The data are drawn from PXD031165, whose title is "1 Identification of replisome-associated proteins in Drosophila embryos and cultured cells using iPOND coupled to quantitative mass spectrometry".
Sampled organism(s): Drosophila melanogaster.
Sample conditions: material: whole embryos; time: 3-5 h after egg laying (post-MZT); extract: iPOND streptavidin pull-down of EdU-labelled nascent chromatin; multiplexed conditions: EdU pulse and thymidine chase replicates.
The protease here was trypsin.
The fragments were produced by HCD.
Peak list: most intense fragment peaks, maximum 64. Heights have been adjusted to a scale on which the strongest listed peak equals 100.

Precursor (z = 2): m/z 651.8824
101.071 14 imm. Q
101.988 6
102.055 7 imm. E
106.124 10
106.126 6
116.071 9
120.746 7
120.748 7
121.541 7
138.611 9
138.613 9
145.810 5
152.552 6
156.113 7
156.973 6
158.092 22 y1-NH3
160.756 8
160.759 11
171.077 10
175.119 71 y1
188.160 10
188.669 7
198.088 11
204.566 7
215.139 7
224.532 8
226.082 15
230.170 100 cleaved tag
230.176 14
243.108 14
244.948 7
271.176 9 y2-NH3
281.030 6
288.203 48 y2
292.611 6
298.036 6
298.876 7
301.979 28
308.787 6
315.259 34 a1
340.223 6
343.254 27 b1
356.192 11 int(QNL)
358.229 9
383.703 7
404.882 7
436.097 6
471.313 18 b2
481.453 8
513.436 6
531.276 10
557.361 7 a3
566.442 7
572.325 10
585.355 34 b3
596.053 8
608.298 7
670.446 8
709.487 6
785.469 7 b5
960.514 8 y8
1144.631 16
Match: [TMT6plex]-IQNLSTEIR
Estimated confidence: 99%
Modified residues: a TMT 6/10/11-plex tag on the N-terminus
Theoretical neutral mass: 1301.7506 Da
Share of listed intensity explained: 51%
Backbone bonds with an ion: 6 of 8
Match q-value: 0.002
Protein: EG:BACR25B3.9 protein (Klp3A, Q9XZ29)
Location: 652-660
Taxon: Drosophila melanogaster
Residues the ladder does not order: L4-S5, T6-E7